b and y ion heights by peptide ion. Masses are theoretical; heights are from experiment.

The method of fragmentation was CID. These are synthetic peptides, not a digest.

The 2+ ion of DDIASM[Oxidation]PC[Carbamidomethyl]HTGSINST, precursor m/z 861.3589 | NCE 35
321.140 = 7 (y3)
344.145 = 8 (b3)
415.182 = 9 (b4)
434.225 = 2 (y4)
502.214 = 5 (b5)
521.257 = 2 (y5)
537.238 = 1 (y10^2)
578.278 = 5 (y6)
610.755 = 2 (y11^2)
644.750 = 5 (b12^2)
649.250 = 32 (b6)
654.271 = 11 (y12^2)
679.326 = 5 (y7)
689.790 = 20 (y13^2)
701.292 = 9 (b13^2)
746.303 = 16 (b7)
758.314 = 41 (b14^2)
801.830 = 97 (b15^2)
803.845 = 22 (y15^2)
816.385 = 9 (y8)
906.333 = 5 (b8)
976.415 = 2 (y9)
1043.392 = 5 (b9)
1073.468 = 100 (y10)
1144.440 = 6 (b10)
1201.461 = 6 (b11)
1220.503 = 12 (y11)
1288.493 = 9 (b12)
1307.536 = 15 (y12)
1378.573 = 5 (y13)
1401.577 = 33 (b13)
1515.620 = 3 (b14)

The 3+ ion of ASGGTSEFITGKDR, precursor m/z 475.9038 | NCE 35
159.076 = 6 (b2)
418.735 = 2 (y7^2)
526.772 = 5 (y9^2)
577.296 = 4 (y10^2)
605.807 = 9 (y11^2)
626.296 = 7 (b13^2)
634.318 = 100 (y12^2)
677.833 = 14 (y13^2)

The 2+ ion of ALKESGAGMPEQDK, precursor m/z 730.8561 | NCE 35
262.140 = 2 (y2)
313.223 = 2 (b3)
390.198 = 4 (y3)
442.266 = 19 (b4)
519.241 = 2 (y4)
529.298 = 9 (b5)
586.320 = 6 (b6)
600.290 = 2 (b12^2)
616.294 = 100 (y5)
638.796 = 93 (y12^2)
657.357 = 17 (b7)
695.338 = 9 (y13^2)
714.378 = 9 (b8)
747.334 = 10 (y6)
804.356 = 44 (y7)
845.419 = 57 (b9)
875.393 = 15 (y8)
932.414 = 32 (y9)
942.471 = 2 (b10)
1019.446 = 66 (y10)
1071.514 = 10 (b11)
1148.489 = 50 (y11)
1199.573 = 6 (b12)
1276.584 = 5 (y12)
1314.599 = 14 (b13)

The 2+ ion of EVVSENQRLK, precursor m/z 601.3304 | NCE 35
229.118 = 15 (b2)
260.197 = 4 (y2)
328.187 = 5 (b3)
329.703 = 5 (y5^2)
394.225 = 5 (y6^2)
415.219 = 1 (b4)
416.298 = 11 (y3)
437.741 = 51 (y7^2)
471.736 = 1 (b8^2)
487.275 = 100 (y8^2)
528.278 = 4 (b9^2)
536.809 = 22 (y9^2)
544.357 = 13 (y4)
658.399 = 46 (y5)
787.442 = 22 (y6)
874.474 = 79 (y7)
942.464 = 7 (b8)
973.543 = 28 (y8)
1055.548 = 14 (b9)

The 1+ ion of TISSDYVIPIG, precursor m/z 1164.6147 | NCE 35
399.260 = 6 (y4)
661.392 = 4 (y6)
667.293 = 2 (b6)
766.362 = 28 (b7)
879.446 = 100 (b8)
976.499 = 9 (b9)
1089.583 = 34 (b10)

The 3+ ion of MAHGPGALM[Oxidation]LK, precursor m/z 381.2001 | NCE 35
130.602 = 3 (y2^2)
147.113 = 3 (y1)
199.086 = 1 (b4^2)
247.613 = 1 (b5^2)
260.197 = 21 (y2)
276.123 = 3 (b6^2)
296.180 = 12 (y5^2)
311.642 = 8 (b7^2)
340.144 = 4 (b3)
368.184 = 5 (b8^2)
373.217 = 9 (y7^2)
397.165 = 4 (b4)
401.728 = 8 (y8^2)
407.232 = 33 (y3)
441.702 = 9 (b9^2)
470.258 = 14 (y9^2)
498.244 = 4 (b10^2)
505.776 = 100 (y10^2)
520.316 = 46 (y4)
551.240 = 11 (b6)
591.353 = 12 (y5)
622.277 = 16 (b7)
648.375 = 18 (y6)
745.428 = 3 (y7)
802.449 = 9 (y8)

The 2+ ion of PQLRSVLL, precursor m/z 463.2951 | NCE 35
132.102 = 1 (y1)
226.119 = 15 (b2)
245.186 = 16 (y2)
248.156 = 2 (b4^2)
291.672 = 2 (b5^2)
339.203 = 3 (b3)
341.206 = 34 (b6^2)
397.748 = 100 (b7^2)
495.304 = 9 (b4)
582.336 = 3 (b5)
587.388 = 7 (y5)
681.404 = 43 (b6)
700.472 = 34 (y6)
794.488 = 30 (b7)
828.530 = 8 (y7)

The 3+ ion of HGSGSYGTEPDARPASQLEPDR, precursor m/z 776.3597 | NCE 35
426.173 = 2 (b5)
544.718 = 2 (b11^2)
584.807 = 5 (y10^2)
589.237 = 4 (b6)
620.326 = 100 (y11^2)
629.325 = 1 (y5)
646.258 = 4 (b7)
726.365 = 25 (y13^2)
747.306 = 4 (b8)
757.384 = 1 (y6)
790.887 = 2 (y14^2)
841.411 = 6 (y15^2)
869.921 = 19 (y16^2)
876.348 = 14 (b9)
906.419 = 1 (b18^2)
951.453 = 12 (y17^2)
994.969 = 3 (y18^2)
1023.480 = 32 (y19^2)
1066.996 = 57 (y20^2)
1076.980 = 6 (b21^2)
1088.428 = 27 (b11)
1095.506 = 51 (y21^2)
1159.465 = 5 (b12)
1239.644 = 7 (y11)

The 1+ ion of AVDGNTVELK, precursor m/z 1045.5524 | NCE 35
389.239 = 8 (y3)
457.204 = 2 (b5)
488.308 = 12 (y4)
558.252 = 5 (b6)
589.356 = 11 (y5)
657.320 = 5 (b7)
703.398 = 3 (y6)
760.420 = 100 (y7)
786.363 = 12 (b8)
875.447 = 27 (y8)
899.447 = 12 (b9)
974.515 = 1 (y9)

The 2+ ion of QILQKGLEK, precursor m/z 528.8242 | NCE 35
242.150 = 19 (b2)
276.155 = 7 (y2)
351.711 = 4 (y6^2)
355.234 = 9 (b3)
389.239 = 3 (y3)
408.253 = 22 (y7^2)
446.261 = 41 (y4)
455.771 = 20 (b8^2)
464.795 = 7 (y8^2)
483.293 = 5 (b4)
574.356 = 31 (y5)
611.388 = 3 (b5)
668.409 = 2 (b6)
702.414 = 30 (y6)
781.493 = 6 (b7)
815.499 = 100 (y7)
910.536 = 21 (b8)
928.583 = 6 (y8)

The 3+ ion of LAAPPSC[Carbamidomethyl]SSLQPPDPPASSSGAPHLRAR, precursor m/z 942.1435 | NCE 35
702.379 = 100 (y14^2)
920.974 = 5 (y18^2)
1064.548 = 2 (y21^2)
1112.541 = 15 (b11)
1236.606 = 12 (y24^2)
1285.132 = 15 (y25^2)
1421.673 = 7 (b14)

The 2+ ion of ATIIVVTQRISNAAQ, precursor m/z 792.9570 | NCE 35
289.151 = 10 (y3)
399.260 = 5 (b4)
403.194 = 12 (y4)
490.226 = 17 (y5)
494.762 = 2 (y9^2)
498.329 = 3 (b5)
544.296 = 2 (y10^2)
548.348 = 5 (b10^2)
591.864 = 2 (b11^2)
593.831 = 2 (y11^2)
597.397 = 7 (b6)
603.310 = 9 (y6)
648.885 = 15 (b12^2)
650.373 = 8 (y12^2)
684.404 = 100 (b13^2)
698.445 = 5 (b7)
706.915 = 7 (y13^2)
719.922 = 89 (b14^2)
757.438 = 8 (y14^2)
759.411 = 14 (y7)
826.503 = 3 (b8)
887.469 = 6 (y8)
982.604 = 16 (b9)
988.517 = 8 (y9)
1087.585 = 6 (y10)
1095.688 = 49 (b10)
1182.720 = 36 (b11)
1186.654 = 7 (y11)
1296.763 = 44 (b12)
1299.738 = 2 (y12)
1367.801 = 24 (b13)
1438.838 = 44 (b14)

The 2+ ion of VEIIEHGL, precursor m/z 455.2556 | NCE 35
189.123 = 1 (y2)
229.118 = 57 (b2)
326.182 = 5 (y3)
341.200 = 5 (y6^2)
342.202 = 21 (b3)
389.708 = 5 (b7^2)
568.309 = 42 (y5)
584.329 = 1 (b5)
681.393 = 100 (y6)
721.388 = 2 (b6)
778.409 = 2 (b7)
810.436 = 7 (y7)